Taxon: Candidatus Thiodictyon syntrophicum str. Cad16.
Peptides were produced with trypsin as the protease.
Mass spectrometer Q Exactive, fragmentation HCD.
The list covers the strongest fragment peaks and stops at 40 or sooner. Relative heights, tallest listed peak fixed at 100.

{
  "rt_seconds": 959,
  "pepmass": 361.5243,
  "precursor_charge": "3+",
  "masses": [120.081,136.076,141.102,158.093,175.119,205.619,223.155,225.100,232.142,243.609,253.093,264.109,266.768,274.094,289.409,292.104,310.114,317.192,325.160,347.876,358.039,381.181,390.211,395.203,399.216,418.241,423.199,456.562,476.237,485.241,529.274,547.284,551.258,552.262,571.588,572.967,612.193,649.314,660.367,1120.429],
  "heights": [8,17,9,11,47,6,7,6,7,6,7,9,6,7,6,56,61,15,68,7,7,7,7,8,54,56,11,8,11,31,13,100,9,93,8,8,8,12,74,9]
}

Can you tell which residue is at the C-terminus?
Residue: arginine (R).

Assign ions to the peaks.
175.119 y1 | 317.192 y3 | 418.241 y4 | 547.284 y5 | 660.367 y6 | 399.216 y7^2 | 485.241 y9^2 | 423.199 b4 | 158.093 y1-NH3 | 529.274 y5-H2O | 390.211 y7-H2O^2 | 476.237 y9-H2O^2 | 395.203 a4 | 225.100 int(DH-CO) | 253.093 int(DH) | 310.114 int(GDH)

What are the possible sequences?
LGDHLETAAR - very strong

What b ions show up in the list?
b4.